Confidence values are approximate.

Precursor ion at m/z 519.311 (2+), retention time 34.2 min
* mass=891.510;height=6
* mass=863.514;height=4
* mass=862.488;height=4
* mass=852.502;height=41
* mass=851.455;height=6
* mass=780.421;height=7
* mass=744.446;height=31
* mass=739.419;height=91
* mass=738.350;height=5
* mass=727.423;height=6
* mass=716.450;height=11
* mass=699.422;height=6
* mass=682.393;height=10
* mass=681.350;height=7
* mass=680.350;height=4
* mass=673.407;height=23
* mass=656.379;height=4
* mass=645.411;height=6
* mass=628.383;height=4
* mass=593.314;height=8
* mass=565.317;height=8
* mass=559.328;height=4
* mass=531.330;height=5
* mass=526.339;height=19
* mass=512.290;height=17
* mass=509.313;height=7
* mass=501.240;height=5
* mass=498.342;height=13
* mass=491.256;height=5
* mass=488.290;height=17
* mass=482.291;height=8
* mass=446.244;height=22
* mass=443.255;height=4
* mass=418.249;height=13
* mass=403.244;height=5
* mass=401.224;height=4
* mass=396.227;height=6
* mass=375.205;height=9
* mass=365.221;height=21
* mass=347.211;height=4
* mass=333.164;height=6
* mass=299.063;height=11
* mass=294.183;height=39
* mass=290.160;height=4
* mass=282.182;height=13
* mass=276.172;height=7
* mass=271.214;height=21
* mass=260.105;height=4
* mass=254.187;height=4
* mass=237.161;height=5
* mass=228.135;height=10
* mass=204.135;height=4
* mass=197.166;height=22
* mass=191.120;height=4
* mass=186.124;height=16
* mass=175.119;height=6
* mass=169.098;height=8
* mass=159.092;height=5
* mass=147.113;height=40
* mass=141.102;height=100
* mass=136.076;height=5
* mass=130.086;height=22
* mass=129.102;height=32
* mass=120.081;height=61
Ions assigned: 147.113 is y1 | 294.183 is y2 | 365.221 is y3 | 512.290 is y4 | 682.393 is y6 | 739.419 is y7 | 852.502 is y8 | 526.339 is b5 | 673.407 is b6 | 744.446 is b7 | 891.510 is b8 | 129.102 is y1-H2O | 130.086 is y1-NH3 | 276.172 is y2-H2O | 347.211 is y3-H2O | 282.182 is b2-NH3 | 396.227 is b4-NH3 | 509.313 is b5-NH3 | 656.379 is b6-NH3 | 727.423 is b7-NH3 | 271.214 is a2 | 498.342 is a5 | 645.411 is a6 | 716.450 is a7 | 863.514 is a8 | 228.135 is internal-IGG | 375.205 is internal-GGIF | 120.081 is F immonium
Best hit: K[+57.0215]IGGIFAFK
Match confidence: moderate
Alternative assignments: [+57.0215]-KIGGIFAFK - very weak
From protein: Sterol carrier protein 2 (Scp2, P32020)
Observed mass: 1036.607 Da

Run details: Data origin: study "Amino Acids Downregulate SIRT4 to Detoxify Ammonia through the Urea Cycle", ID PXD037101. The sample analysed here came from Mus musculus. Proteins were cut into peptides with trypsin. The instrument in this experiment was Orbitrap Fusion Lumos; ions were fragmented by HCD.